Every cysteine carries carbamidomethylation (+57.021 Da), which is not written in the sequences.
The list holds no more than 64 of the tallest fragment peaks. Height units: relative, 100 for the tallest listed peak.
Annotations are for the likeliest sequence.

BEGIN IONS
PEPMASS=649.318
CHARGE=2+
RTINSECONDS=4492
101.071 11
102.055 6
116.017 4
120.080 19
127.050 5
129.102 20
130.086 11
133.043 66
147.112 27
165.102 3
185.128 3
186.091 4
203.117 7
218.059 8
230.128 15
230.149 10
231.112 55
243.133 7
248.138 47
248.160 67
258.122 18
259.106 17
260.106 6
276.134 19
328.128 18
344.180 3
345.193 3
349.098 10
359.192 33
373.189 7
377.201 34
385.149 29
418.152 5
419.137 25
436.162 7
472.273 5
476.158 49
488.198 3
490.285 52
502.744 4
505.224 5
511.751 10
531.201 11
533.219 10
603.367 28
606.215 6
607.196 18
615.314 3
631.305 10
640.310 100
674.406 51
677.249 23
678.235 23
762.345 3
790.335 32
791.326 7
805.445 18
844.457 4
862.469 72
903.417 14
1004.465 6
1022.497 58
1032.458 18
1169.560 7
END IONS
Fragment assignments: 147.112 is y1 +K; 248.160 is y2 +T; 377.201 is y3 +E; 490.285 is y4 +I; 603.367 is y5 +I; 674.406 is y6 +A; 805.445 is y7 +M; 862.469 is y8 +G; 1022.497 is y9 +C; 511.751 is y9++; 1169.560 is y10 +F; 276.134 is b2 +QF; 436.162 is b3 +C; 129.102 is y1-H2O; 130.086 is y1-NH3; 230.149 is y2-H2O; 359.192 is y3-H2O; 472.273 is y4-H2O; 844.457 is y8-H2O; 502.744 is y9-H2O++; 258.122 is b2-H2O; 259.106 is b2-NH3; 418.152 is b3-H2O; 419.137 is b3-NH3; 476.158 is b4-NH3; 606.215 is b5-H2O; 607.196 is b5-NH3; 677.249 is b6-H2O; 678.235 is b6-NH3; 790.335 is b7-H2O; 791.326 is b7-NH3; 903.417 is b8-H2O; 1032.458 is b9-H2O; 101.071 is a1; 248.138 is a2; 640.310 is parent-H2O++; 185.128 is int AI; 218.059 is int CG; 243.133 is int IE; 260.106 is int GMA; 344.180 is int IET; 349.098 is int CGM; 373.189 is int GMAI; 102.055 is immonium E; 120.080 is immonium F; 133.043 is immonium C(cam)
Top hit: QFCGMAIIETK (prob. 0.99)
Modifications: only the fixed ones; Molecular formula: C56H92N14O17S2; Theoretical neutral mass: 1296.6206 Da; Intensity explained: 85%; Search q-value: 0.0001; Source protein: Ferredoxin--nitrite reductase, chloroplastic (Mp_3g24720, A0AAF6B4F9); Location: 506-516; Species: Marchantia polymorpha

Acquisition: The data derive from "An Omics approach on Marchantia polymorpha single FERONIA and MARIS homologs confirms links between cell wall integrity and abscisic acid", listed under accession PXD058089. Species sampled: Marchantia polymorpha. The sample: run type: fraction series; material: thallus with rhizoids; pooled conditions: Tak-1, Tak-2, Mpfer-1, Mpmri-1; extract: strong cation exchange fractionation; fraction: SCX fraction 7. The digest was prepared with trypsin. For these measurements the instrument was Q Exactive Plus and fragmentation was done by HCD.